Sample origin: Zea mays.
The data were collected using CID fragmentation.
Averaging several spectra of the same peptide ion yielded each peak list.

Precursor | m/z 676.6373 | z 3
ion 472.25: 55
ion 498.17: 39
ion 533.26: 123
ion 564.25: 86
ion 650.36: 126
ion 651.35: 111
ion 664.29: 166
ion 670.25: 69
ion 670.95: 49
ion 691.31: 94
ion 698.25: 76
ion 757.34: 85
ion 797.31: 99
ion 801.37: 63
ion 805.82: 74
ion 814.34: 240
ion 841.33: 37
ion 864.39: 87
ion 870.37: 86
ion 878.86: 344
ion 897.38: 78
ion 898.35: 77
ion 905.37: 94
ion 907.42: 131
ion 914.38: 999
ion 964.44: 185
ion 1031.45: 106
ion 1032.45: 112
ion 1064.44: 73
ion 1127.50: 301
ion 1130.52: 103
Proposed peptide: SLAEDMNHVTEDDVHSTK
ID confidence: fairly confident
Molecular formula: C82H130N24O34S | Calculated mass: 2026.8902 Da | Explained intensity: 58% | Bonds covered: 8 of 17
Peak assignments:
y4 472.25
y7 801.37
y9 1031.45
y10 1130.52
y12 2+ 691.31
y14 2+ 814.34
y15 2+ 878.86
y16 2+ 914.38
b8 898.35
y14-NH3 2+ 805.82
y16-H2O 2+ 905.37
a8 870.37
parent-NH3 3+ 670.95
internal DMNH 498.17
y9 13C 1032.45